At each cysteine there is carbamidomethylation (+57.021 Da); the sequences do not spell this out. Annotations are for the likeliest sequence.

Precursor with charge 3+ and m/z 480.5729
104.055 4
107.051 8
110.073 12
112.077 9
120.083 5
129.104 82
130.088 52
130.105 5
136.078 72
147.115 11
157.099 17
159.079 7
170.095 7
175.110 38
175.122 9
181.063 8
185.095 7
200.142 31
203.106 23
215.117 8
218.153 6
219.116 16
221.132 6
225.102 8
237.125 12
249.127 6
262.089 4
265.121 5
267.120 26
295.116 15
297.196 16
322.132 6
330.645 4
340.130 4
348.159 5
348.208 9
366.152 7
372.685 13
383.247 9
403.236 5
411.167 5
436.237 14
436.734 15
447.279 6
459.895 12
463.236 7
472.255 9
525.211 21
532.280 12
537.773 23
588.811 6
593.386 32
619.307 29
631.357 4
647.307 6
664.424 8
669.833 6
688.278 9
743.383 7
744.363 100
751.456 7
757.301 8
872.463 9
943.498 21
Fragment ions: 175.12 y_1 | 403.24 y_3 | 532.28 y_4 | 647.31 y_5 | 744.36 y_6 | 372.69 y_6++ | 872.46 y_7 | 436.73 y_7++ | 943.50 y_8 | 472.26 y_8++ | 537.77 y_9++ | 619.31 y_10++ | 669.83 y_11++ | 203.11 b_2 | 185.10 b_2-H2O | 348.16 b_3-H2O | 175.11 a_2 | 200.14 AK internal | 237.13 TY-CO internal | 265.12 TY internal | 267.12 YM-CO internal | 295.12 YM internal | 297.20 AKP internal | 366.15 YMA internal | 104.06 immonium M | 136.08 immonium Y
Peptide candidates:
  TTYMAKPN[Deamidated]EVER (99%)
Modifications: deamidation on N8
Monoisotopic mass: 1438.6762 Da
Explained intensity: 53%
Bond coverage: 10 of 11
Protein: Large ribosomal subunit protein uL13 (rplM, A0AAW9JRP5)
Residues: 3-14
Order taken from the database: V10-E11

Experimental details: Sample details: material: bacterial cells; medium: meat simulation medium; time: exponential growth phase. The protein sample was treated with trypsin for digestion. Setup: Q Exactive HF-X, HCD.